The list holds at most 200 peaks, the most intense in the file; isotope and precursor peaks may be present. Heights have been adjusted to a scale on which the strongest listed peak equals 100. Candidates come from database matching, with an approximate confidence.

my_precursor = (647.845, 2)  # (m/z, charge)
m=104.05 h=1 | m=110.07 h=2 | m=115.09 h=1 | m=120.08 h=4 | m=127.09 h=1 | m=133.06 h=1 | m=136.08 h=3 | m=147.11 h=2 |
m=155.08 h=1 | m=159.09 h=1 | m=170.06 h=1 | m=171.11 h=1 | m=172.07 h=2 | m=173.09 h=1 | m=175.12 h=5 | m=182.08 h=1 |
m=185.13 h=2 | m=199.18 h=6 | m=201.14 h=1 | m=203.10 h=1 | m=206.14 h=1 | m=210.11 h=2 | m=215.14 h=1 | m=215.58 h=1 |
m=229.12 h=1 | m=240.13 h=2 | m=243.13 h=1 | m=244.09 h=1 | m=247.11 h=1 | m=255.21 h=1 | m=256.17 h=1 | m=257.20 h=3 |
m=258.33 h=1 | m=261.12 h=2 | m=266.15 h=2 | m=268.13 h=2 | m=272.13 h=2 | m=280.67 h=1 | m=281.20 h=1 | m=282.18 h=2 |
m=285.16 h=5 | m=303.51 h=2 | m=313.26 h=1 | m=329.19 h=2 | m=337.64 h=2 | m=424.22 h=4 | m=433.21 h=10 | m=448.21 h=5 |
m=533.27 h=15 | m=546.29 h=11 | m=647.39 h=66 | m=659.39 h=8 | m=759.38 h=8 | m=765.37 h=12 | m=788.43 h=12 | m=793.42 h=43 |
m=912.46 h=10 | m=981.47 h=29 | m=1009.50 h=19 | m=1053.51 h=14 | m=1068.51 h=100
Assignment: LLSGMFLGETAR
Estimated probability: 90%
Other contenders: none
Formula: C57H95N15O17S; Share of listed intensity explained: 47%; Bonds covered: 5 of 11; From protein: hexokinase (CHLRE_02g117500v5, A8JGU7); Precursor neutral mass: 1293.675 Da
Fragment ions:
104.05 → immonium M
120.08 → immonium F
155.08 → int(TA-H2O)
171.11 → int(LG)
173.09 → int(TA)
175.12 → y1+
199.18 → a2+
329.19 → y3-H2O+
533.27 → y5+
793.42 → y7+
981.47 → y9+
1068.51 → y10+

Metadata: In terms of species, the sample is from Chlamydomonas reinhardtii. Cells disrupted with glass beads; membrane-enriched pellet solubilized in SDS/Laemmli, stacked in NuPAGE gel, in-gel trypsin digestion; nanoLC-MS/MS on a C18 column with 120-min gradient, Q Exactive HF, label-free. Sample details: material: cells, membrane-enriched pellet; treatment: control (UV-B blocked); time: 16 h; medium: High Salt Medium. Digestion was done with trypsin. Tandem mass spectra were obtained on Q Exactive HF.